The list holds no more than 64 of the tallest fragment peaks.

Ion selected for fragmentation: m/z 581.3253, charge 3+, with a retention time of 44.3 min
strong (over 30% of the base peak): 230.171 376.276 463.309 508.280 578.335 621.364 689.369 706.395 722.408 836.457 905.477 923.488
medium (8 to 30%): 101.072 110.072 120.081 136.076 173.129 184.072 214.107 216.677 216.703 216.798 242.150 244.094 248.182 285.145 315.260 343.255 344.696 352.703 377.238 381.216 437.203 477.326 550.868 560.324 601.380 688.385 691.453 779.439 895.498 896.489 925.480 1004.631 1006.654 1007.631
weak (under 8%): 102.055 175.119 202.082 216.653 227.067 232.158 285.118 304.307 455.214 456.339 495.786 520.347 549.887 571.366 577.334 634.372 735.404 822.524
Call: [TMT6plex]-FMITGGSLQDSK[TMT6plex] (secure)
Modified residues: a TMT 6/10/11-plex tag on the N-terminus and a TMT 6/10/11-plex tag on K12; Formula: C71[13C]8H130N16[15N]2O23S; Calculated mass: 1740.9486 Da; Mass error: +3.1 ppm; Explained intensity: 68%; Backbone bonds with an ion: 11 of 11; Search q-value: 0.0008; Precursor neutral mass: 1740.954 Da
Fragment annotation: Q immonium at 101.072, F immonium at 120.081, internal-GGS-18 at 184.072, internal-GGS at 202.082, cleaved tag at 230.171, y2^2 at 232.158, internal-LQ at 242.150, internal-QD at 244.094, y4-18^2 at 344.696, y1 at 376.276, b1 at 377.238, y2 at 463.309, b2 at 508.280, y3-18 at 560.324, y3 at 578.335, b3 at 621.364, y4-18 at 688.385, y4-17 at 689.369, y4 at 706.395, b4 at 722.408, b5 at 779.439, b6 at 836.457, a7 at 895.498, b7-18 at 905.477, b7 at 923.488

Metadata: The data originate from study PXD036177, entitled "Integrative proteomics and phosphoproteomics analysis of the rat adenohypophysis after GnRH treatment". This one is from Rattus norvegicus. Sample details: material: adenohypophysis; multiplexed conditions: negative control and GnRH (gonadorelin) treated. Cleaved with trypsin. Note that the data were acquired on Q Exactive HF with HCD fragmentation.